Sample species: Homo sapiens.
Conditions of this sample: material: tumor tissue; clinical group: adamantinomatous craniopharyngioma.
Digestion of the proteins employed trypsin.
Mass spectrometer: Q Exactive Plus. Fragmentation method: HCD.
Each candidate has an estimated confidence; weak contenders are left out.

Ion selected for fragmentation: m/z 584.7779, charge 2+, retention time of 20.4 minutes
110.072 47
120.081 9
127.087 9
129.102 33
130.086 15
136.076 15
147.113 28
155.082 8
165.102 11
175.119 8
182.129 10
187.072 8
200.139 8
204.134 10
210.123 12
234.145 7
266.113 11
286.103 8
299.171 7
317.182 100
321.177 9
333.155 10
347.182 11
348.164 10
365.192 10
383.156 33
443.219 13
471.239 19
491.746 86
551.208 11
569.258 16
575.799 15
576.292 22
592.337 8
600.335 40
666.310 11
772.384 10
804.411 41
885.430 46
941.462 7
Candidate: EGPP[Oxidation]GDP[Oxidation]GLP[Oxidation]GK [leaning]
Observed mass: 1167.541 Da
Annotated peaks: y3 = 317.182, y10++ = 491.746, y9 = 885.430, y6 = 600.335, int PP[Oxidation]GD = 383.156, y1-H2O = 129.102, y1 = 147.113, int P[Oxidation]GDP[Oxidation]GL = 569.258, y1-NH3 = 130.086, y9++ = 443.219, b6-H2O = 551.208, b3-H2O = 266.113, y2 = 204.134, y8 = 772.384, int GP-CO = 127.087, b2 = 187.072, int GP = 155.082, int P[Oxidation]GD = 286.103, y3-H2O = 299.171